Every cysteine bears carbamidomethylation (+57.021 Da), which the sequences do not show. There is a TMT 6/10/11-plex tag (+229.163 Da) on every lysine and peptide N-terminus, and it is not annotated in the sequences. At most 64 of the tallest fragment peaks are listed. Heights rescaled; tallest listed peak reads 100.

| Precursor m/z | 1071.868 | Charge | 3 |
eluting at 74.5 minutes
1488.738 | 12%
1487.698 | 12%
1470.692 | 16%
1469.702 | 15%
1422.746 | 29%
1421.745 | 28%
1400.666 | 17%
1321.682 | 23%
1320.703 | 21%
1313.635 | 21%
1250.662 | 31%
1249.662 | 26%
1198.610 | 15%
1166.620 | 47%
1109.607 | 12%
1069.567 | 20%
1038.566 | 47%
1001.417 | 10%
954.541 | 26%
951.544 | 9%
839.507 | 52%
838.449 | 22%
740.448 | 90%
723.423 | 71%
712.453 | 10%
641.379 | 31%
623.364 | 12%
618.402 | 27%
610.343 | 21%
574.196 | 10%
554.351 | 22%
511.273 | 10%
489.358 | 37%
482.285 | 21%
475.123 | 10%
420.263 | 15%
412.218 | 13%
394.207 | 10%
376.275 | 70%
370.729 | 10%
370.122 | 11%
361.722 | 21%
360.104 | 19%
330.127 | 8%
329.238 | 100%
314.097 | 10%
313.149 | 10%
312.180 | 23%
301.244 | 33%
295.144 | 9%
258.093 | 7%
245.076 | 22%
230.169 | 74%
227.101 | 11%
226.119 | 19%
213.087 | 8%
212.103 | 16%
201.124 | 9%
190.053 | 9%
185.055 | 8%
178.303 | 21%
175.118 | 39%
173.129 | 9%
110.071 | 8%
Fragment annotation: {"y1 +R": 175.12, "y2 +H": 312.18, "y4 +GL": 482.29, "y5 +Q": 610.34, "y6 +L": 723.42, "y7 +D": 838.45, "y9 +SL": 1038.57, "y10 +A": 1109.61, "y11 +G": 1166.62, "b1 +V": 329.24, "b3 +PQ": 554.35, "b4 +S": 641.38, "b5 +V": 740.45, "b6 +V": 839.51, "b7 +D": 954.54, "b8 +D": 1069.57, "b9 +E": 1198.61, "b10 +D": 1313.64, "b11 +S": 1400.67, "b12 +S": 1487.70, "y9-NH3++": 511.27, "y12-CH4SO": 1249.66, "y13-CH4SO": 1320.70, "y14-CH4SO": 1421.75, "b4-H2O": 623.36, "b12-H2O": 1469.70, "a1": 301.24, "a5": 712.45, "internal SL-CO": 173.13, "internal SL": 201.12, "internal PQ": 226.12, "internal DE": 245.08, "internal PQS": 313.15, "internal VDD": 330.13, "internal DDE": 360.10, "internal PQSV": 412.22, "immonium H": 110.07, "cleaved tag": 230.17, "y12-CH4SO iso1": 1250.66, "y14-CH4SO iso1": 1422.75}
Sequence: VPQSVVDDEDSSLQTAM(ox)GASLDLQGLHR (confidence 99%)
Theoretical neutral mass: 3212.5822 Da; Bonds covered: 20 of 27; Residues the ladder does not order: P2-Q3, L13-M17, S20-L21, G25-L26

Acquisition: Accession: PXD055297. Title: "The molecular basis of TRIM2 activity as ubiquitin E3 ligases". Organisms in this study: Homo sapiens and Mus musculus. Experimental condition: method: TMT isobaric labelling, high pH reversed-phase fractionation, nanoLC-MS/MS DDA; fraction: fraction 10. The digestion used trypsin. Method used for fragmentation: HCD.